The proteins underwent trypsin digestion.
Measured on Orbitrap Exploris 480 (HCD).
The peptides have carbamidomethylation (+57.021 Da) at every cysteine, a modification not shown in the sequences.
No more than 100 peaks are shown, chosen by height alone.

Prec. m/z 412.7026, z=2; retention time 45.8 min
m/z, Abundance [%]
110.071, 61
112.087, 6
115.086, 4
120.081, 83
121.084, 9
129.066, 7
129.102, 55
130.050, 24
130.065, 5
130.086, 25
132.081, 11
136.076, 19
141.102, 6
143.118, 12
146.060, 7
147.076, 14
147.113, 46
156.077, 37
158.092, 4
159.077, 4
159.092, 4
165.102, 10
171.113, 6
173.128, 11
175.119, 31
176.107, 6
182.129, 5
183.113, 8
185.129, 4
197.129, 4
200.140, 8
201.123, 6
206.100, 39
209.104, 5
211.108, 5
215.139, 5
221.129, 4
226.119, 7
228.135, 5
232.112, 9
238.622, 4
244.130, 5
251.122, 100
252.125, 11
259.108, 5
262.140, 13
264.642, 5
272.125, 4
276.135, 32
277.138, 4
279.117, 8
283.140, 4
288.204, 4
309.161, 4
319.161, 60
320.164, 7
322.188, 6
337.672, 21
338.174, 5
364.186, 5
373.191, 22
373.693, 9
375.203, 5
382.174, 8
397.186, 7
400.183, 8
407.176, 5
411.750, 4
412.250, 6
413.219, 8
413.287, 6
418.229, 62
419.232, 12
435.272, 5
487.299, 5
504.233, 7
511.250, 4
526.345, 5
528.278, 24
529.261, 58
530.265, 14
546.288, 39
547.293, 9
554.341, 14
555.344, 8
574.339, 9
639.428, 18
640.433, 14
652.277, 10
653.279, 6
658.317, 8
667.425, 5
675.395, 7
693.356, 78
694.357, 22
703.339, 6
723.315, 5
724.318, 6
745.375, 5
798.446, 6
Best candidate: MFQVGDK (confident, 99%)
Calculated monoisotopic mass: 823.3898 Da
Bond coverage: 6 of 6
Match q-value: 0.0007
Stretches of unproven order: none
Annotation: F immonium = 120.081; F immonium isotope = 121.084; y1-18 = 129.102; y1-17 = 130.086; y1 = 147.113; QV-28 internal = 200.140; QV internal = 228.135; y2-18 = 244.130; a2 = 251.122; a2 isotope = 252.125; y2 = 262.140; y5-18^2+ = 264.642; VGD internal = 272.125; FQ internal = 276.135; FQ internal isotope = 277.138; b2 = 279.117; y3 = 319.161; y3 isotope = 320.164; FQV internal = 375.203; QVGD internal = 400.183; b3 = 407.176; y4 = 418.229; y4 isotope = 419.232; y5-18 = 528.278; y5-17 = 529.261; y5-17 isotope = 530.265; y5 = 546.288; y5 isotope = 547.293; y6 = 693.356; y6 isotope = 694.357